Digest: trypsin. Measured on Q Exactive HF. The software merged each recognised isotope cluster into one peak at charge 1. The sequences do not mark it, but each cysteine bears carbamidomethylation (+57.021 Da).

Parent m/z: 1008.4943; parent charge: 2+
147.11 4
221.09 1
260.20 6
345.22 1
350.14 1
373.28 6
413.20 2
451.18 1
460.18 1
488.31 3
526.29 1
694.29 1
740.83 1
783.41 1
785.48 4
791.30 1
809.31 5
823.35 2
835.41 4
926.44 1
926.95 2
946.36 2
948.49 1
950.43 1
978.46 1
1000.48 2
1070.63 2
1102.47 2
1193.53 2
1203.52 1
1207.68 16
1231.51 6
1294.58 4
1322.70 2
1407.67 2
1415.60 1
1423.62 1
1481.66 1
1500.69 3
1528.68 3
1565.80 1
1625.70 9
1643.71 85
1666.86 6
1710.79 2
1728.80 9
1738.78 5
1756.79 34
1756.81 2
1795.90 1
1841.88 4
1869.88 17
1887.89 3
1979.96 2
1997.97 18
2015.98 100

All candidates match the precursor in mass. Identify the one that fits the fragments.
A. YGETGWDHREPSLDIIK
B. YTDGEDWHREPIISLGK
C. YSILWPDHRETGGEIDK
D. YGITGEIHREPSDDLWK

A, that is, YGETGWDHREPSLDIIK. Ion types: b and y; matched: 25 for A, 3 for B, 3 for C and 5 for D.

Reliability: 99%
Explained peaks:
| m/z | ion |
|---|---|
| 2015.98 | p |
| 1643.71 | b(14) |
| 1756.79 | b(15) |
| 1869.88 | b(16) |
| 1207.68 | y(10) |
| 1728.80 | a(15) |
| 1625.70 | b(14)-H2O |
| 1231.51 | b(10) |
| 373.28 | y(3) |
| 260.20 | y(2) |
| 1666.86 | y(14) |
| 809.31 | b(7) |
| 1738.78 | b(15)-H2O |
| 1841.88 | a(16) |
| 147.11 | y(1) |
| 785.48 | y(7) |
| 1528.68 | b(13) |
| 1500.69 | a(13) |
| 488.31 | y(4) |
| 1102.47 | b(9) |
| 1322.70 | y(11) |
| 413.20 | internal PSLD |
| 926.95 | b(16)-H2O++ 13C |
| 946.36 | b(8) |
| 1070.63 | y(9) |
| 1415.60 | b(12) |
| 460.18 | internal TGWD |
| 783.41 | y(13)++ |
| 1795.90 | y(15) |
| 451.18 | b(4) |
| 926.44 | b(16)-H2O++ |
| 1203.52 | a(10) |
| 791.30 | b(7)-H2O |
| 350.14 | b(3) |
| 221.09 | b(2) |
| 694.29 | b(6) |
| 1565.80 | y(13) |
| 526.29 | internal PSLDI |